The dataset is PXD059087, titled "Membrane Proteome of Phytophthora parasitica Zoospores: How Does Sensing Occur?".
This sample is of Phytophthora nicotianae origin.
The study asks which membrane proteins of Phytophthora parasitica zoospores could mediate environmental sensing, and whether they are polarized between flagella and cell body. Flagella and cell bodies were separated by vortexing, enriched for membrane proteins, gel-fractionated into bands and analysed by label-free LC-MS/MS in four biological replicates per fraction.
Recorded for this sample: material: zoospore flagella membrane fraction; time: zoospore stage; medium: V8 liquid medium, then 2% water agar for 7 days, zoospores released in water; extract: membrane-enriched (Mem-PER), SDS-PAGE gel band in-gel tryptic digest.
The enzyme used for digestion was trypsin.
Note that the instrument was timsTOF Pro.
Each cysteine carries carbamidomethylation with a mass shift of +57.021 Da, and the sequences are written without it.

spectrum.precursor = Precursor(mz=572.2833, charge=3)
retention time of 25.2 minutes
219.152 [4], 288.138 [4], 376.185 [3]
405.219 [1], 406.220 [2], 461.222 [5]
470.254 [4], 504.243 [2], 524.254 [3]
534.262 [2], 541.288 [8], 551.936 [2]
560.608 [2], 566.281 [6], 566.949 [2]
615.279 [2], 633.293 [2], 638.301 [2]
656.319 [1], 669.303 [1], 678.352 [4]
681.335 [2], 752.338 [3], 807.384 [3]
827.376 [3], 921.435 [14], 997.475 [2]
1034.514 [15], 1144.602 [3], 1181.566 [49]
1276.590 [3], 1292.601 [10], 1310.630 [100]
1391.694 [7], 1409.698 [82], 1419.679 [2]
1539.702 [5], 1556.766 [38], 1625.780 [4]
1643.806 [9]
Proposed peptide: ASFVEFINEHAGTHR
Assignment confidence: 0.99
Modified residues: none | Error: +3.4 ppm | Intensity explained: 89% | Bond coverage: 11 of 14
Assignments:
m/z 470.25: y4
m/z 541.29: y5
m/z 678.35: y6
m/z 807.38: y7
m/z 921.44: y8
m/z 461.22: y8++
m/z 1034.51: y9
m/z 1181.57: y10
m/z 1310.63: y11
m/z 1409.70: y12
m/z 1556.77: y13
m/z 1643.81: y14
m/z 405.22: b4
m/z 534.26: b5
m/z 681.34: b6
m/z 524.25: y5-NH3
m/z 1292.60: y11-H2O
m/z 1391.69: y12-H2O
m/z 1625.78: y14-H2O
m/z 288.14: b3-H2O
m/z 566.28: parent-H2O+++